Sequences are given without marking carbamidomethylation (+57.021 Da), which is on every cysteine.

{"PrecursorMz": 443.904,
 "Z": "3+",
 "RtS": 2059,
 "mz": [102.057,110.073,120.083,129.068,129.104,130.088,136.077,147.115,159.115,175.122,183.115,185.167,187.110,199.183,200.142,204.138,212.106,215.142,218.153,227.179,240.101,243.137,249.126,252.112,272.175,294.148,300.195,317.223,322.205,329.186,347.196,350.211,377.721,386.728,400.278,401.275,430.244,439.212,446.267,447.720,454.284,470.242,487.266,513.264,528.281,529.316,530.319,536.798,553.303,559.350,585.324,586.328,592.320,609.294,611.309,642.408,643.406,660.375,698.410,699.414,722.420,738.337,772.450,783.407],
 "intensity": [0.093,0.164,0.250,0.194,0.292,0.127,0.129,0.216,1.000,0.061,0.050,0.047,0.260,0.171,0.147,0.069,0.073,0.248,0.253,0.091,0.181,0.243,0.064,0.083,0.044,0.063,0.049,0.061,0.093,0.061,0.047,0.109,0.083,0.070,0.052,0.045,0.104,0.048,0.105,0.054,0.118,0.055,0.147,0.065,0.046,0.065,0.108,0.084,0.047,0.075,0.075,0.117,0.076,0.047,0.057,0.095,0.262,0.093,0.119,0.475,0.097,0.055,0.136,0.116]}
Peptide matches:
1. EQVNHYLVEAK (near certain)
Modified residues: none
Formula: C59H92N16O19
Monoisotopic mass: 1328.6725 Da
Intensity explained: 30%
Bonds covered: 9 of 10
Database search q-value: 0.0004
From protein: Uncharacterized protein (CKN69_01225, A0A2R7ZYG1)
Taxon: Carnobacterium divergens
Measured neutral mass: 1328.690 Da
Residues the ladder does not order: E1-Q2
Matched peaks:
  102.06 a(1)
  110.07 imm. H
  129.10 y(1)-H2O
  130.09 y(1)-NH3
  136.08 imm. Y
  147.12 y(1)
  200.14 y(2)-H2O
  218.15 y(2)
  240.10 b(2)-H2O
  329.19 a(3)
  347.20 y(3)
  430.24 y(7)^2
  446.27 y(4)
  487.27 y(8)^2
  528.28 y(9)-NH3^2
  536.80 y(9)^2
  559.35 y(5)
  592.32 y(10)-NH3^2
  722.42 y(6)

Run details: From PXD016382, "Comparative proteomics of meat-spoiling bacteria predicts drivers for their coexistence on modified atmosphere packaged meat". Recorded for this sample: material: bacterial cells; medium: meat simulation medium; time: exponential growth phase. Digestion of the proteins employed trypsin. Instrument = Q Exactive HF-X; fragmentation = HCD.